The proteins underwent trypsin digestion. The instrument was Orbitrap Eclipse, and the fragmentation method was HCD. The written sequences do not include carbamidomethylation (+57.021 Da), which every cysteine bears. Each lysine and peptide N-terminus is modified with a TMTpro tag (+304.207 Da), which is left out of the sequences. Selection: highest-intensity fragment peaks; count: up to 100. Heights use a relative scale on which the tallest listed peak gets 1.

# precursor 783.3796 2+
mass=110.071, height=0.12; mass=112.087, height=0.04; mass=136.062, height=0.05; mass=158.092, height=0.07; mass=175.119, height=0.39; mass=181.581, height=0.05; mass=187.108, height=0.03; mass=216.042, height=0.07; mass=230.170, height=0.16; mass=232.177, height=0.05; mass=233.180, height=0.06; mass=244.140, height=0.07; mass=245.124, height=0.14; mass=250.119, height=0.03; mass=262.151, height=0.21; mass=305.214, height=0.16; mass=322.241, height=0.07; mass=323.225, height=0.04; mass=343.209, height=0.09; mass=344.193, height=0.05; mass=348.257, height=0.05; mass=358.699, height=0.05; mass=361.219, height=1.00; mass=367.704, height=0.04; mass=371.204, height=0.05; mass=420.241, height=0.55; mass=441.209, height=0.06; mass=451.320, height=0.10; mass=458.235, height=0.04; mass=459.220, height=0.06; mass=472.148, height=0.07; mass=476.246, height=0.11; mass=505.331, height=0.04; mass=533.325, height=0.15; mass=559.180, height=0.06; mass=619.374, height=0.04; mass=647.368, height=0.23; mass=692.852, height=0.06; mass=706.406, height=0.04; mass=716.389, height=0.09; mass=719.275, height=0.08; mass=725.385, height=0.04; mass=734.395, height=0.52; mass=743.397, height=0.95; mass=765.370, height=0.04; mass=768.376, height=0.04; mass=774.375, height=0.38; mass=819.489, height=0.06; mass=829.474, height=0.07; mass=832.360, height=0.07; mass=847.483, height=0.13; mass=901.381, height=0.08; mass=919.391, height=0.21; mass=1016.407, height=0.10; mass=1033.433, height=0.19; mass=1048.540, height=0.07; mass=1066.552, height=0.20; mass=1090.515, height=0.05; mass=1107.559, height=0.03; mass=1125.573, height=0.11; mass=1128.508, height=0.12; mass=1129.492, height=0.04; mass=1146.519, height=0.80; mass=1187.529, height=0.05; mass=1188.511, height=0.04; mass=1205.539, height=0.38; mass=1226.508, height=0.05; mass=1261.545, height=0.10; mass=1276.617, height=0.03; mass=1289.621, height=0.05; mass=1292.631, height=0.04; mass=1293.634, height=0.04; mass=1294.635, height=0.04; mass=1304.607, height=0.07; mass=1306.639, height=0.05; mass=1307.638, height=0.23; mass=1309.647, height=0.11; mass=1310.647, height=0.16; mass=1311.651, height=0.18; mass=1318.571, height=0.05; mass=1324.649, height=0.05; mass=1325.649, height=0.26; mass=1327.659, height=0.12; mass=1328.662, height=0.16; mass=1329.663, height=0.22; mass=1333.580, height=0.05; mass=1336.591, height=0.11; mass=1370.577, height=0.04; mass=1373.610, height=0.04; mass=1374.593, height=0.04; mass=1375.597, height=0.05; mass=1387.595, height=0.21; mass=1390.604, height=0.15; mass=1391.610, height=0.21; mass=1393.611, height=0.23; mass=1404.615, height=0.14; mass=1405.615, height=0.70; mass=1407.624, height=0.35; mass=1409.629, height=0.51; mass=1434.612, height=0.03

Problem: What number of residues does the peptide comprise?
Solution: Its length is 10 residues.

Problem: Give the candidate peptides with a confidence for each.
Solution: DINSLY[Phospho]DVSR
Estimated probability: 0.99
Could also be: none close

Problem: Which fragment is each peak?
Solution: 361.22 is y3+ | 1146.52 is y9+ | 420.24 is b1+ | 734.40 is b4+ | 175.12 is y1+ | 774.38 is p-H2O++ | 1205.54 is b7+ | 647.37 is b3+ | 262.15 is y2+ | 919.39 is y7+ | 1033.43 is y8+ | 305.21 is intact tag | 533.33 is b2+ | 245.12 is y2-NH3+ | 847.48 is b5+ | 1128.51 is y9-H2O+ | 476.25 is y4+ | 1016.41 is y8-NH3+ | 716.39 is b4-H2O+ | 343.21 is y3-H2O+ | 719.28 is y5+ | 901.38 is y7-H2O+ | 216.04 is immonium Y(ph) | 158.09 is y1-NH3+ | 1304.61 is b8+ | 832.36 is y6+ | 829.47 is b5-H2O+ | 472.15 is int LY[Phospho]D | 244.14 is y2-H2O+ | 559.18 is int SLY[Phospho]D | 459.22 is y4-NH3+ | 819.49 is a5+ | 1187.53 is b7-H2O+ | 1090.52 is b6+ | 344.19 is y3-NH3+ | 706.41 is a4+ | 112.09 is immonium R-NH3 | 458.24 is y4-H2O+ | 1129.49 is y9-NH3+ | 505.33 is a2+ | 1188.51 is b7-NH3+ | 619.37 is a3+ | 187.11 is int VS | 1276.62 is a8+

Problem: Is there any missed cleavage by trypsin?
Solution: Zero missed sites.

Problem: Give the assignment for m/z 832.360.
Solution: The peak at m/z 832.360 is y6+: the last 6 residues (LYDVSR), charge 1+.